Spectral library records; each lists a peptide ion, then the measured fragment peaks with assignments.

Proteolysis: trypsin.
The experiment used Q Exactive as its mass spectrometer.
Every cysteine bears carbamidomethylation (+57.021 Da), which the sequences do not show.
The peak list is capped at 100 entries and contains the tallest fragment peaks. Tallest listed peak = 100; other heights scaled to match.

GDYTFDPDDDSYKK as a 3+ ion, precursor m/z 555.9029
101.071: I = 8
103.055: I = 1
105.066: I = 6
110.072: I = 1
119.049: I = 5
120.081: I = 45 F immonium
122.842: I = 1
127.050: I = 17
129.102: I = 34 y1-H2O
130.086: I = 9 y1-NH3
136.076: I = 100 Y immonium
145.061: I = 3 a2
145.176: I = 1
147.113: I = 13 y1
151.921: I = 1
158.964: I = 2
172.072: I = 2
173.056: I = 3 b2
175.119: I = 5
185.091: I = 6 DP-CO internal
192.102: I = 7
203.121: I = 5
207.099: I = 2
212.164: I = 1
213.033: I = 1
213.087: I = 6 DP internal
217.097: I = 4
218.687: I = 1
219.080: I = 3
219.113: I = 1
221.129: I = 24 TF-CO internal
226.119: I = 1
231.113: I = 2 TF-H2O internal
233.090: I = 1 SY-H2O internal
235.107: I = 5 FD-CO internal
237.123: I = 8 YT-CO internal
245.113: I = 56
247.108: I = 2 YT-H2O internal
248.070: I = 2
249.123: I = 2 TF internal
251.102: I = 3 SY internal
253.872: I = 1
260.196: I = 3
263.103: I = 6 FD internal
265.119: I = 2 YT internal
268.151: I = 2
274.121: I = 1
275.209: I = 4 y2
283.143: I = 4
290.116: I = 2
292.129: I = 1
295.144: I = 2
309.557: I = 1
319.139: I = 1
328.115: I = 5 DPD internal
334.144: I = 1
341.145: I = 4
364.149: I = 3 TFD internal
388.738: I = 1
438.271: I = 2 y3
443.141: I = 6 DPDD internal
444.036: I = 3
512.155: I = 2
525.301: I = 6 y4
579.270: I = 2
591.285: I = 2
640.324: I = 3 y5
678.341: I = 3
755.356: I = 3 y6
864.487: I = 2
870.391: I = 6 y7
871.367: I = 2
967.438: I = 54 y8
969.434: I = 2
Confidence: 0.99